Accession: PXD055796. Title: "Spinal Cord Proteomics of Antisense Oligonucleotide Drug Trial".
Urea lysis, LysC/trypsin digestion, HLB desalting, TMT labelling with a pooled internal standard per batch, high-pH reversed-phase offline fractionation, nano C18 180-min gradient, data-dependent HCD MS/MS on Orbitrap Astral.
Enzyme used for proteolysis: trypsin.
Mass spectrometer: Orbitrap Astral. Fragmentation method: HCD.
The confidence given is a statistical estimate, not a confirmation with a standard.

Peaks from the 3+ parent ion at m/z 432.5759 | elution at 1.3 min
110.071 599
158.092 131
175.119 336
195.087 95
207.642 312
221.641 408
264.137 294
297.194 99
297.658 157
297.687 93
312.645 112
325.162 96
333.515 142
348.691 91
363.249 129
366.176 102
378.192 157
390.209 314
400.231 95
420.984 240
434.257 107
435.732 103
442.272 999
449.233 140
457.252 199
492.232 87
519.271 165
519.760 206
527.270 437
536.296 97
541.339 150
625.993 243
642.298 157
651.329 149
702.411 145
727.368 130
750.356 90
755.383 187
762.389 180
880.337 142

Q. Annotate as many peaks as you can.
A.
ion	m/z
imm H	110.071
y1-NH3	158.092
y1	175.119
b1 2+	221.641
y5 2+	264.137
y6-H2O 2+	312.645
internal IDH	366.176
y7 2+	378.192
y4	390.209
b1	442.272
y5	527.270
b2	541.339
y6	642.298
y7	755.383

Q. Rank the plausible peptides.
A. [TMTpro]-HVIDHSGAR
Match probability: 99%